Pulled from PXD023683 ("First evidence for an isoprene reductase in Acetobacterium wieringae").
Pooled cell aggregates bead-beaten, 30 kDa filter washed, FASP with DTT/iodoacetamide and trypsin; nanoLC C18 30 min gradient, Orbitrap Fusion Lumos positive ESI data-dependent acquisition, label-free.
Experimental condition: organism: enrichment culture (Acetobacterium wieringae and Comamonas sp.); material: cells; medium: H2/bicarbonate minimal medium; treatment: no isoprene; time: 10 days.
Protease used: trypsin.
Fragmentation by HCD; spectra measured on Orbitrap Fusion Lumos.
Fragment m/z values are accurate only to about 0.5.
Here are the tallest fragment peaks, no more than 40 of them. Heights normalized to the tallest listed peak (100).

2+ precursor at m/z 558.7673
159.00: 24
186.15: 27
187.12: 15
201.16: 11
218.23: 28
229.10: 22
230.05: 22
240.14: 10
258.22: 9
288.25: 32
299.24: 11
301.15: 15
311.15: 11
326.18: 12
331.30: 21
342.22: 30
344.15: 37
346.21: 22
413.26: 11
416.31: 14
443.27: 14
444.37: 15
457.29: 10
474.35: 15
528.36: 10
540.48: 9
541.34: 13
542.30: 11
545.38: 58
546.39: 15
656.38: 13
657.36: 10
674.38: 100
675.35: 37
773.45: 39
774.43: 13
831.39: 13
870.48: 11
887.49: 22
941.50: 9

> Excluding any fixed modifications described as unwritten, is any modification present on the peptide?
Yes, the peptide has carbamylation on the N-terminus.

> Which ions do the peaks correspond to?
| m/z | ion |
|---|---|
| 346.21 | y3 |
| 474.35 | y4 |
| 545.38 | y5 |
| 674.38 | y6 |
| 773.45 | y7 |
| 887.49 | y8 |
| 444.37 | y8²⁺ |
| 159.00 | b1 |
| 230.05 | b2 |
| 344.15 | b3 |
| 443.27 | b4 |
| 258.22 | y2-NH3 |
| 457.29 | y4-NH3 |
| 656.38 | y6-H2O |
| 870.48 | y8-NH3 |
| 941.50 | y9-NH3 |
| 326.18 | b3-H2O |
| 546.39 | y5 13C |
| 675.35 | y6 13C |
| 774.43 | y7 13C |

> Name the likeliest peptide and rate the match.
* [Carbamyl]-DANVEAQAQK - 85%

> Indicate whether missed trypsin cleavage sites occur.
No missed cleavages.